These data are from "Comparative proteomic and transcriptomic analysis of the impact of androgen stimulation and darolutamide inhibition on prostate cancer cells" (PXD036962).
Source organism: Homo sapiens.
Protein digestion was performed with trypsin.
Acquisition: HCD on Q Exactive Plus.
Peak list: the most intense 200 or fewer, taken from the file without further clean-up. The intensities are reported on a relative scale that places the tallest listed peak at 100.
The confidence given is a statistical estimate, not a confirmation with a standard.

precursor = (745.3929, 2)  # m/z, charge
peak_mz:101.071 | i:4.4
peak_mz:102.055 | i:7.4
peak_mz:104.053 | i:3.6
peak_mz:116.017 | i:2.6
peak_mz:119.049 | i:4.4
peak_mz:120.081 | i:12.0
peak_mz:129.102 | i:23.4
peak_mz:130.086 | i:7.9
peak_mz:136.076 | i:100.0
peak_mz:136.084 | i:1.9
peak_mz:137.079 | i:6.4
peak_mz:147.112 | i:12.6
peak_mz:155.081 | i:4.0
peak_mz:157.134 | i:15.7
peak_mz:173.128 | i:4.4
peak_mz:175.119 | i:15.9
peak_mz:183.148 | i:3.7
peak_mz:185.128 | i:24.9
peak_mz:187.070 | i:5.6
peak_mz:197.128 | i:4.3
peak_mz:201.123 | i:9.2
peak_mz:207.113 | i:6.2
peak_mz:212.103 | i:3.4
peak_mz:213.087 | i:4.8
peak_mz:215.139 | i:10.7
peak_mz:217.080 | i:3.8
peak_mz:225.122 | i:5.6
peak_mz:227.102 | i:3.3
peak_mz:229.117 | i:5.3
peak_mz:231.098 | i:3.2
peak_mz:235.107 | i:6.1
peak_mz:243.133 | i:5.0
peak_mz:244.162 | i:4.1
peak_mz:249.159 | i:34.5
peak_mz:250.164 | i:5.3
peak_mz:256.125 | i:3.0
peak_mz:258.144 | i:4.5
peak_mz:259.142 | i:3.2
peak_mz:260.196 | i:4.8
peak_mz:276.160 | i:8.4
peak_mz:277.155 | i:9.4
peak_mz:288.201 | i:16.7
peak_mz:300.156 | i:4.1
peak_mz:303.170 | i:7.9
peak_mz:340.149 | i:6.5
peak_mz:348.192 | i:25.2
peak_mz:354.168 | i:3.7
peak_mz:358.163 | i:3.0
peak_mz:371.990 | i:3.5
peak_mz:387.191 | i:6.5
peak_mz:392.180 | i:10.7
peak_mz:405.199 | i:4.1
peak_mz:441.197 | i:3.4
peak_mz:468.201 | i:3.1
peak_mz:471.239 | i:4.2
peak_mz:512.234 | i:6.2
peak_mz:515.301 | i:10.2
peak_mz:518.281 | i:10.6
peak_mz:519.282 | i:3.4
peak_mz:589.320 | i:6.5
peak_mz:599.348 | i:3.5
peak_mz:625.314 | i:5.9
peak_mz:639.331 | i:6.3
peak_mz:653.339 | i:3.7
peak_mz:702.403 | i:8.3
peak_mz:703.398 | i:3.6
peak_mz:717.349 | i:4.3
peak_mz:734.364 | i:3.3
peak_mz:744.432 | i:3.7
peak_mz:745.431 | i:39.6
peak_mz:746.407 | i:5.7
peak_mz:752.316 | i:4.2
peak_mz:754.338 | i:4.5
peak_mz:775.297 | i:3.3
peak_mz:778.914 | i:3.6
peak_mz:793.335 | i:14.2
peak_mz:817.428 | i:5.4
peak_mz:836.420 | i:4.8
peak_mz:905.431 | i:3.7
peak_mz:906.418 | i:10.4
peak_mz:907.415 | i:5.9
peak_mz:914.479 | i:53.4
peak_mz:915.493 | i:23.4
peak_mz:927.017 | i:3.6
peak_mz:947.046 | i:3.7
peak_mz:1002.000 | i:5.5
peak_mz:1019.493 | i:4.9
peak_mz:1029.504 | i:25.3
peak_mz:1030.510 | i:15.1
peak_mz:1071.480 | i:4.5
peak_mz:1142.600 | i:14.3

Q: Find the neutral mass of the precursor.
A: 1488.771 Da, the result of (m/z minus 1.00728) times 2.

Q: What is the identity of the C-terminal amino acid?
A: Residue: lysine (K).

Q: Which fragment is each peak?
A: imm. Y = 136.076, y8 = 914.479, internal-YI-CO = 249.159, y9 = 1029.504, b3 = 348.192, b2 = 185.128, y1-H2O = 129.102, a2 = 157.134, y9 M+1 = 1030.510, y10 = 1142.600, y1 = 147.112, internal-YIN[Deamidated] = 392.180, internal-LE-CO = 215.139, y4 = 518.281, internal-YI = 277.155, internal-IN[Deamidated]-CO = 201.123, y6 = 702.403, y1-NH3 = 130.086, imm. E = 102.055, y3-H2O = 387.191, y5 = 589.320, imm. Y M+1 = 137.079, internal-PDLALE = 639.331, internal-AY-CO = 207.113, internal-AY = 235.107, internal-LE-H2O = 225.122, y7 = 817.428, internal-IN[Deamidated] = 229.117, internal-YI-CO M+1 = 250.164, internal-LE = 243.133, internal-N[Deamidated]P = 213.087, y2-H2O = 258.144, y3 = 405.199, internal-DLA = 300.156, y11++ = 653.339, internal-IN[Deamidated]PD = 441.197, y4 M+1 = 519.282

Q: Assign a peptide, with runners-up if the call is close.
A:
  LAYIN[Deamidated]PDLALEEK: confident

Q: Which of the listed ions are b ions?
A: b2 and b3.

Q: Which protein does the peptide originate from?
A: Stress-induced-phosphoprotein 1 (STIP1, P31948), residues 352 to 364.

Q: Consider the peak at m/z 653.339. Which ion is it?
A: The peak at m/z 653.339 is assigned to y11++, which represents the last 11 residues (YINPDLALEEK), charge 2+.